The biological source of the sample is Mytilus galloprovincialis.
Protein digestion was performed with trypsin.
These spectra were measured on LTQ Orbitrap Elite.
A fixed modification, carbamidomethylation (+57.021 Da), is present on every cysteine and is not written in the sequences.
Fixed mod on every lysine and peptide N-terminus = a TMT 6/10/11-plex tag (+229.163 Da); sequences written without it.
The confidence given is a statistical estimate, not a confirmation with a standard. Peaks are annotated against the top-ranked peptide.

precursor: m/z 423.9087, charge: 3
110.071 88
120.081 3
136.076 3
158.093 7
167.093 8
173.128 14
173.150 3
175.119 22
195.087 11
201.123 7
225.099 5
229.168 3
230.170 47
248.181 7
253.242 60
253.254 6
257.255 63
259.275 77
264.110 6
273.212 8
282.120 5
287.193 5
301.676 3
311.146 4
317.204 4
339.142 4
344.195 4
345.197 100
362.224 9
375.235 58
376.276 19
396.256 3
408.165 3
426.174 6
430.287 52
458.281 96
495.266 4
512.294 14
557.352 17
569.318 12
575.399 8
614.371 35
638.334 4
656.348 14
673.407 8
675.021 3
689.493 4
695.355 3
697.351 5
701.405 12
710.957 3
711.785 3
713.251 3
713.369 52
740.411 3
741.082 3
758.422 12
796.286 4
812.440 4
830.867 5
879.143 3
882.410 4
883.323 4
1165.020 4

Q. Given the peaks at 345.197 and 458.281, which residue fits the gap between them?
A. Difference 113.084, in line with leucine or isoleucine (L/I) (residue mass 113.084).

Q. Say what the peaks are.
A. [(175.119, "y1"), (375.235, "y3"), (512.294, "y4"), (569.318, "y5"), (656.348, "y6"), (713.369, "y7"), (812.440, "y8"), (345.197, "b1"), (458.281, "b2"), (557.352, "b3"), (614.371, "b4"), (701.405, "b5"), (758.422, "b6"), (158.093, "y1-NH3"), (495.266, "y4-NH3"), (638.334, "y6-H2O"), (695.355, "y7-H2O"), (740.411, "b6-H2O"), (317.204, "a1"), (430.287, "a2"), (673.407, "a5"), (167.093, "int(GH-CO)"), (173.128, "int(SI-CO)"), (195.087, "int(GH)"), (201.123, "int(SI)"), (225.099, "int(HS)"), (264.110, "int(SGH-H2O)"), (282.120, "int(SGH)"), (339.142, "int(GSGH)"), (110.071, "imm(H)"), (230.170, "tag ion")]

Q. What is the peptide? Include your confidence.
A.
1. DIVGSGHSIR, 99%